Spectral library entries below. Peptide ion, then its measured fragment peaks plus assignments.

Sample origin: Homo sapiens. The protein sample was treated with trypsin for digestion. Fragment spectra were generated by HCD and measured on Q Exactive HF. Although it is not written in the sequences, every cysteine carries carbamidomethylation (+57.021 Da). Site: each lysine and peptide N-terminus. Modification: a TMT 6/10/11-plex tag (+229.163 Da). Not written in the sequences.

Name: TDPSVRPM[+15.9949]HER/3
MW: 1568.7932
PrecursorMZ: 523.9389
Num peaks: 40
110.072 13 Imm-H
112.087 9 Imm-R-NH3
115.087 6
116.071 6
158.092 6 y1-NH3
175.119 44 y1
185.092 6 int. PS
185.140 5
229.129 13
230.170 16 intact tag
287.191 4
303.223 4 a1
331.218 12 b1
365.212 4
374.260 11
440.261 8 int. PSVR
441.220 5 y3
445.241 4
446.245 100 b2
521.781 6
522.272 8
530.786 66 y9-CH4SO²⁺
543.311 4
562.786 4 y9²⁺
574.822 10
593.279 5
602.334 4 a4
604.283 4
612.319 5 b4-H2O
615.349 4
621.310 28 y5-CH4SO
630.329 11 b4
701.403 5
703.399 8
757.410 6
760.385 5
858.458 7
886.452 7
903.479 7
946.485 6
Match probability: 99%

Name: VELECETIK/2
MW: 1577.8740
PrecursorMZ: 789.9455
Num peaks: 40
110.072 12
120.081 6
133.065 5
136.076 8
155.126 4
173.150 8
175.119 7
176.160 4
185.127 5
186.153 9
188.160 7
199.108 4
227.102 5
230.170 100 intact tag
230.176 14
301.243 13 a1
315.259 4
329.238 11 b1
345.196 7
376.276 40 y1
384.296 5
430.286 5 a2
458.281 36 b2
489.360 7 y2
505.318 5
571.365 8 b3
590.408 8 y3
644.345 10
672.412 5 a4
700.408 11 b4
710.456 4
719.449 4 y4
755.432 4
762.394 5
844.500 12
860.440 4 b5
879.482 5 y5
989.480 8 b6
1090.530 5 b7
1424.764 10
Match probability: 99%

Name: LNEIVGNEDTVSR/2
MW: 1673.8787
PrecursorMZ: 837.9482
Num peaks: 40
158.092 16 y1-NH3
159.092 10
173.150 8
175.119 46 y1
184.060 19
186.153 9
230.170 100 intact tag
230.176 12
244.093 12 int. NE
245.124 17 y2-NH3
262.151 7 y2
312.119 16
315.259 24 a1
330.129 8
343.254 22 b1
344.171 7
357.176 7 int. NEI
418.241 7
457.297 23 b2
462.267 70 y4
558.345 24 a3
577.294 14 y5
586.340 66 b3
671.429 10 a4
699.423 42 b4
738.375 8
798.492 29 b5
855.513 10 b6
877.400 17 y8
969.556 8 b7
976.469 18 y9
1089.552 16 y10
1213.625 12 b9
1332.638 14 y12
1445.723 8
1502.747 7
1516.757 9
1517.760 14
1519.769 8
1520.766 26
Match probability: 99%

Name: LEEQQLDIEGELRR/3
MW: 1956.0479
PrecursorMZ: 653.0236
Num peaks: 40
110.072 27
112.087 16 Imm-R-NH3
120.081 43
136.076 72
173.056 19
173.092 23
175.119 79 y1
202.071 18
222.656 15 y3²⁺
230.066 55
230.170 82 intact tag
230.177 34
240.098 23
241.082 19
301.103 17
315.688 24 y5²⁺
343.254 31 b1
345.196 20
376.276 100
384.140 31
384.296 34
436.751 36 y7²⁺
444.302 14 y3
455.178 13
472.297 58 b2
489.360 40
508.261 13
573.345 19 y4
601.339 61 b3
602.444 16
613.341 20 y5-NH3
617.313 14
618.366 26
729.398 49 b4
742.382 18 y6-NH3
746.426 13
784.371 17
832.497 16
857.456 32 b5
1085.568 24 b7
Match probability: 99%

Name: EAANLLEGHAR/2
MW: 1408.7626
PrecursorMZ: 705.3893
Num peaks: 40
110.072 56 Imm-H
112.087 10 Imm-R-NH3
136.076 17
158.092 15 y1-NH3
173.150 12
175.119 62 y1
176.166 10
185.127 12
195.088 13
209.363 15
210.087 19
230.170 100 intact tag
230.176 49
238.082 38
331.217 13 a1
337.150 11
344.212 11
345.203 20
359.212 24 b1
376.275 16
430.249 13 b2
440.236 24 y4
473.256 13
480.271 11
501.287 13 b3
577.286 19
615.329 34 b4
673.371 41
674.419 18
728.414 31 b5
758.351 12
799.454 16
841.498 12 b6
970.548 12 b7
1027.564 14 b8
1051.565 14 y10
1187.609 13
1251.648 15
1252.646 18
1255.651 29
Match probability: 99%